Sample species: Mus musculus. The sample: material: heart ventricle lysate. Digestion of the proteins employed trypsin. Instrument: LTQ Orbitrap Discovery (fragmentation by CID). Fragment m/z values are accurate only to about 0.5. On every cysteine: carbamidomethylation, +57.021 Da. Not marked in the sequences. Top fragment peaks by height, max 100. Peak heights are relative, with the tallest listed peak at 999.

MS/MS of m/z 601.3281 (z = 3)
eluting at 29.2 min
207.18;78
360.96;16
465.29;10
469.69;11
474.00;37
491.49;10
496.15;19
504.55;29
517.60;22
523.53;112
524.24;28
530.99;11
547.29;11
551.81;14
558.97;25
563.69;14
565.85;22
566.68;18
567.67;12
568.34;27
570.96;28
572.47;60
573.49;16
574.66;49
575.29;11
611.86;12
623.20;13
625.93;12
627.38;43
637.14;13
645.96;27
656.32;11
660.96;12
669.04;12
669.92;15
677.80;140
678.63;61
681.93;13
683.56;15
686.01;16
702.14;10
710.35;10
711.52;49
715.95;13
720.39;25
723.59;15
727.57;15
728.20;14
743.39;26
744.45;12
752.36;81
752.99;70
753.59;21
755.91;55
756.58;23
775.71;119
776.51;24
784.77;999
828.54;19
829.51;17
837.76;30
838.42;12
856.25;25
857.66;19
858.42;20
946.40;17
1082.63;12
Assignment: SFGGVTHGLPEKKM(ox)GIK - 0.99
Modified residues: oxidation on M14
Formula: C80H132N22O23S
Error: +3.8 ppm
Intensity explained: 60%
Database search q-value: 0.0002
Source protein: Very long-chain specific acyl-CoA dehydrogenase, mitochondrial (Acadvl, P50544)
Location: 288-304
Precursor neutral mass: 1800.962 Da
Order not fixed by the main ion series: G4-V5, G8-L9, P10-E11, K12-K17
Assignments: 784.77 y15++, 677.80 y12++, 775.71 y15-H2O++ or y15-NH3++, 523.53 y15+++, 207.18 a2, 572.47 y16+++, 755.91 y14++, 627.38 y11++, 474.00 y8++, 558.97 y10++, 720.39 y6, 856.25 b9